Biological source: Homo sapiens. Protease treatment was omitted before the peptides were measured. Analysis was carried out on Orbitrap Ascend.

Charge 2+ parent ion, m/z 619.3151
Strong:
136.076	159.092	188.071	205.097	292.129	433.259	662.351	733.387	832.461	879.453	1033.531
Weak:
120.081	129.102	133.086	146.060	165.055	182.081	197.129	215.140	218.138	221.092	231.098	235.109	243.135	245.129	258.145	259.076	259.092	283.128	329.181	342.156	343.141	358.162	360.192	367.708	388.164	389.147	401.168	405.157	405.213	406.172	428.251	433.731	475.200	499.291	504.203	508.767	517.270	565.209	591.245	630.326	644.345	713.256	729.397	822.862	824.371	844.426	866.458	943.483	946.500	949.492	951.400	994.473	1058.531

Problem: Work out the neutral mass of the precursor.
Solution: 1236.616 Da [(m/z − 1.00728) × 2].

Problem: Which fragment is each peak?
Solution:
205.097: y1
292.129: y2
406.172: y3
258.145: b2
329.181: b3
428.251: b4
499.291: b5
662.351: b6
733.387: b7
832.461: b8
946.500: b9
1033.531: b10
517.270: b10^2+
388.164: y3-18
389.147: y3-17
644.345: b6-18
405.213: internal AVAY
136.076: immonium Y
159.092: immonium W

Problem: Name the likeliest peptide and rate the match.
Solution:
1) KEAVAYAVNSW (prob. 0.99)

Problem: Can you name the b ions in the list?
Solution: b2, b3, b4, b5, b6, b7, b8, b9 and b10.

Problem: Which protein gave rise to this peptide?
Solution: Antigen peptide transporter 1 (TAP1, Q03518), residues 403 to 413.